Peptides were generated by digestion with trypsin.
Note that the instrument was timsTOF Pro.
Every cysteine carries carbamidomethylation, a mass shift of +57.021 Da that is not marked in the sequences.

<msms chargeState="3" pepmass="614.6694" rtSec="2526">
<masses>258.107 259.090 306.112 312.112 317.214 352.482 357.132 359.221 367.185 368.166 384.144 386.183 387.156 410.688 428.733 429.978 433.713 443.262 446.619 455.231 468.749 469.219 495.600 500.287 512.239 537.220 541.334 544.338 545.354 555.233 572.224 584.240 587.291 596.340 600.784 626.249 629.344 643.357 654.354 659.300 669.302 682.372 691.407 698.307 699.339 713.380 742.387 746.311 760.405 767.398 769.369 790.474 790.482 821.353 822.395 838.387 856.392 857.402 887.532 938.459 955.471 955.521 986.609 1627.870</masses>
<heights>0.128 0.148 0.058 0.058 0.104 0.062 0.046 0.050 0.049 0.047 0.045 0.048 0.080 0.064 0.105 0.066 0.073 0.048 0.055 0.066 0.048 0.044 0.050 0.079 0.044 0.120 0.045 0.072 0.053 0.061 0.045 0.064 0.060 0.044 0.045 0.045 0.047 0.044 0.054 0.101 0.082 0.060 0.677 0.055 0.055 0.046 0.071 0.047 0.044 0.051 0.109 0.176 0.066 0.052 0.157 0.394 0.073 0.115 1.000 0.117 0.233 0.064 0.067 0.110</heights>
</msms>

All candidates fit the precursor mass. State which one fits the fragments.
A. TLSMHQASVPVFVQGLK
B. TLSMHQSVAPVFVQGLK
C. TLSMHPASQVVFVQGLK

A, i.e. TLSMHQASVPVFVQGLK.

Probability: 0.99
Peak labels:
m/z 317.214: y3
m/z 443.262: internal VPVF
m/z 469.219: internal LSMH
m/z 544.338: y5
m/z 691.407: y6
m/z 769.369: b7
m/z 790.482: y7
m/z 838.387: b8-H2O
m/z 856.392: b8
m/z 887.532: y8
m/z 955.471: b9
m/z 986.609: y9
m/z 1627.870: y15